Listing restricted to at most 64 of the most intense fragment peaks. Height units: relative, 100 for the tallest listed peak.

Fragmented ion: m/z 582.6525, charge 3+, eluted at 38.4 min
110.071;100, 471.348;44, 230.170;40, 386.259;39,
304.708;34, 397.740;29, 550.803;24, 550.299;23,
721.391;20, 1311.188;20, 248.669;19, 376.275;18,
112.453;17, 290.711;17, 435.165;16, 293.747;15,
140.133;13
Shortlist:
- IK[TMT6plex]HADSGSSEEK[TMT6plex] [strong]
Mods: a TMT 6/10/11-plex tag on K2 and a TMT 6/10/11-plex tag on K12 | Calculated monoisotopic mass: 1744.9361 Da | Precursor error: -0.3 ppm | Share of listed intensity explained: 58%
Ion assignments: H immonium = 110.07, whole tag = 230.17, b3^2+ = 304.71, y1 = 376.28, b5^2+ = 397.74, b2 = 471.35, y4 = 721.39

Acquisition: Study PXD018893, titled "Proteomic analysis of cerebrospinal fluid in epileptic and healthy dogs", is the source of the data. The sample was prepared from Canis lupus familiaris. Peptides were generated by digestion with trypsin. Instrument | Q Exactive Plus.